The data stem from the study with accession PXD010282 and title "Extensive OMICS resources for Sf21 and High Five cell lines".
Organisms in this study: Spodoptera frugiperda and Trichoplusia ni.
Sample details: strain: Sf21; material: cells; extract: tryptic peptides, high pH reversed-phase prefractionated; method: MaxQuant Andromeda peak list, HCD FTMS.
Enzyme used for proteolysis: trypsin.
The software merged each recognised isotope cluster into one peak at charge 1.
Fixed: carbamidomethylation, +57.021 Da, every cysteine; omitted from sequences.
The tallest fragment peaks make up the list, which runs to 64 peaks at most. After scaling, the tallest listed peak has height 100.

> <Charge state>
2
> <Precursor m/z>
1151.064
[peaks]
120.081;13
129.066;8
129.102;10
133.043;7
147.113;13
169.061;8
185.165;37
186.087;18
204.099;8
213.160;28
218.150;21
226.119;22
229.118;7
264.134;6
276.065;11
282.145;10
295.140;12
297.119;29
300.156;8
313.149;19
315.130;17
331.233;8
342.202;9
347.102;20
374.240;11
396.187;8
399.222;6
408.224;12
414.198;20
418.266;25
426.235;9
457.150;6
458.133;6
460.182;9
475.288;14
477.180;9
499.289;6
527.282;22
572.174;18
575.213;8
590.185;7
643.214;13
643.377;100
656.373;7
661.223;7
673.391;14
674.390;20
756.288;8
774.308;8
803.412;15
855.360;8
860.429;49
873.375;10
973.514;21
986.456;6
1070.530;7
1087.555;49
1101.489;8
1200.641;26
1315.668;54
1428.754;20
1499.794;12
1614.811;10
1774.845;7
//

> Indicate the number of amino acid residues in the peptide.
The peptide is 21 residues long.

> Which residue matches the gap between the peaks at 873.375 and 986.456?
The residue matching the gap of 113.081 is leucine or isoleucine (L/I), residue mass 113.084.

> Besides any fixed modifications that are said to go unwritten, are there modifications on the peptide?
The answer is no.

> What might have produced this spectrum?
LVEGQCDAIDINLGCPQSIAK
Est. probability: 0.99
Close rivals: n/a

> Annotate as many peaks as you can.
y1-H2O: 129.102
imm. C(cam): 133.043
y1: 147.113
a2: 185.165
int GQ: 186.087
b2: 213.160
y2: 218.150
int PQ: 226.119
int VE: 229.118
int CD: 276.065
int PQS-H2O: 295.140
int EGQ-H2O: 297.119
int DAI: 300.156
int PQS: 313.149
int EGQ: 315.130
y3: 331.233
b3: 342.202
int CDA: 347.102
b4: 399.222
int VEGQ: 414.198
y4: 418.266
int PQSI: 426.235
int CDAI: 460.182
a5: 499.289
b5: 527.282
y6: 643.377
y7: 803.412
b8-H2O: 855.360
y8: 860.429
b8: 873.375
y9: 973.514
b9: 986.456
y10-NH3: 1070.530
y10: 1087.555
b10: 1101.489
y11: 1200.641
y12: 1315.668
y13: 1428.754
y14: 1499.794
y15: 1614.811
y16: 1774.845

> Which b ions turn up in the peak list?
b2, b3, b4, b5, b8, b9 and b10.

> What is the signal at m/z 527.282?
That peak, m/z 527.282, is b5: the first 5 residues (LVEGQ), charge 1+.

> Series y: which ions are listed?
y1, y2, y3, y4, y6, y7, y8, y9, y10, y11, y12, y13, y14, y15 and y16.